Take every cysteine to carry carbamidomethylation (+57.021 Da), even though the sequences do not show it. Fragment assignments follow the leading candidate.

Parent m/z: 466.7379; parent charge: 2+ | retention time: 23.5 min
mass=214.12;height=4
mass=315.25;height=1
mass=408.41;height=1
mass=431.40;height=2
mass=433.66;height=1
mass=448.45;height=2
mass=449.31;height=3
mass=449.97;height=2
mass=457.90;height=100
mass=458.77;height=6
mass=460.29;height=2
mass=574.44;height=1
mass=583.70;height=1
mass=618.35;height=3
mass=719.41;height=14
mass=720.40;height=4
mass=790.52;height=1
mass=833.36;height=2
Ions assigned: 214.12: b2; 457.90: precursor-H2O++; 618.35: y5; 719.41: y6; 720.40: y6 iso1; 833.36: y7
Likeliest peptide: VNTDDLQK
Assignment confidence: probable, 90%
Close rivals: none close
Modified residues: none; Calculated monoisotopic mass: 931.4611 Da; Precursor error: +0.2 ppm; Cleavages seen: 3 of 7; Observed mass: 931.461 Da

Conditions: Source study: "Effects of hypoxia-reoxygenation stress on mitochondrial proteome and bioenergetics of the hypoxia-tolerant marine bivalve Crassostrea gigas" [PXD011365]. The sample derives from Magallana gigas. Sample conditions: material: gill mitochondria; extract: phosphoprotein-enriched mitochondrial proteins. Digested with trypsin. MS2 fragmentation method: CID. The fragment scans are low resolution (about ±0.5 m/z).